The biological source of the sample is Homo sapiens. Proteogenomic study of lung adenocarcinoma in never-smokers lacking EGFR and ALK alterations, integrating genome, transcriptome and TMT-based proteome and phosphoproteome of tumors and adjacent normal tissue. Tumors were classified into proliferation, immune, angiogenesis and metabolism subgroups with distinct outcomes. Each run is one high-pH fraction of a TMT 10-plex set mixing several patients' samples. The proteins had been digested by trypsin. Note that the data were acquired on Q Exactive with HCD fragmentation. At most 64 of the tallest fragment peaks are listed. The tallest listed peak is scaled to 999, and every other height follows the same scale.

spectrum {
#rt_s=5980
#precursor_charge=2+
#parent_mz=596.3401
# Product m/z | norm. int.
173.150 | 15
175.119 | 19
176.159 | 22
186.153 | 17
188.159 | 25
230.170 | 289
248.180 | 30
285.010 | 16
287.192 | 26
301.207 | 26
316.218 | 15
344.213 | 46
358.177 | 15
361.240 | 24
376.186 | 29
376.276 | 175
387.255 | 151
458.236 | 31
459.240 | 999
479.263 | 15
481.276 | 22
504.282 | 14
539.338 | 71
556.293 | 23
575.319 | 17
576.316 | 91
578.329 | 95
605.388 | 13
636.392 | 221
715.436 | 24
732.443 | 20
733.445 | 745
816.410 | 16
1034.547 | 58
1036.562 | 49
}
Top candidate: (tmt)-GGDPPYK(tmt) (99%)
Modifications: a TMT 6/10/11-plex tag on the N-terminus and a TMT 6/10/11-plex tag on K7
Monoisotopic mass: 1190.6701 Da
Error: -3.7 ppm
Matched intensity: 77%
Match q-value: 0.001
From protein: Mucin-5B (MUC5B, Q9HC84)
Position in protein: 979-985
Fragment ions: y1 376.276, y2 539.338, y3 636.392, y4 733.445, b1 287.192, b2 344.213, b3 459.240, b4 556.293, b6 816.410, y4-H2O 715.436, a2 316.218, int. PPY 358.177, intact tag 230.170